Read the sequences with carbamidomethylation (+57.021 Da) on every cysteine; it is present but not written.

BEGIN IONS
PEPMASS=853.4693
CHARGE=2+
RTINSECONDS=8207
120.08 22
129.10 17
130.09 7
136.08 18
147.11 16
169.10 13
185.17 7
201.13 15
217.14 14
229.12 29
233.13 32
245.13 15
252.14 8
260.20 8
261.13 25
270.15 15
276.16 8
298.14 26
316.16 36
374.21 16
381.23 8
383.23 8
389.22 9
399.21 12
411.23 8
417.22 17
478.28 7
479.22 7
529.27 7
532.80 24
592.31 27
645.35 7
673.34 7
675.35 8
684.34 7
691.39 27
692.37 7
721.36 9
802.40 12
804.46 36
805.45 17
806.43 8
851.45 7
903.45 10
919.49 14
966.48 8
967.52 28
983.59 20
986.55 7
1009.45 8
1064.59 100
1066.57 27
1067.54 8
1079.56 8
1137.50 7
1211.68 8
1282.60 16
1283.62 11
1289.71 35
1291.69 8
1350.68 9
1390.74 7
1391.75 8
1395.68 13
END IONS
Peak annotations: {"y(1) +K": 147.11, "y(2) +E": 276.16, "y(7)": 851.45, "y(8) +D": 966.48, "y(9) +L": 1079.56, "y(11) +PL": 1289.71, "y(11)^2+": 645.35, "y(12) +T": 1390.74, "b(2) +FP": 245.13, "b(4) +AT": 417.22, "y(1)-H2O": 129.10, "y(1)-NH3": 130.09, "b(4)-H2O": 399.21, "a(2)": 217.14, "a(4)": 389.22, "int ATPL": 383.23, "Imm-F": 120.08, "Imm-Y": 136.08, "y(12) iso1": 1391.75}
Candidate: FPATPLLDYALEVEK (near certain, 99%)
Modified residues: none
Elemental formula: C81H124N16O24
Matched intensity: 24%
Bonds covered: 8 of 14
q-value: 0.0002
Taxon: Homo sapiens
Termini: one end was not made by the enzyme

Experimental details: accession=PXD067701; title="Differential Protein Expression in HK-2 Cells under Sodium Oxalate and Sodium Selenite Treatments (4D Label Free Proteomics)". The sample comes from Homo sapiens. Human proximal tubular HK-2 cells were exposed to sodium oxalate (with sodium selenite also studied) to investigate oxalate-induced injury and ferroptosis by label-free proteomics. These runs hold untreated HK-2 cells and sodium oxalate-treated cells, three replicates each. Experimental condition: strain: HK-2; material: cells; treatment: sodium oxalate. The protein sample was treated with trypsin for digestion. The fragmentation method was HCD, and the measurements were made on Q Exactive.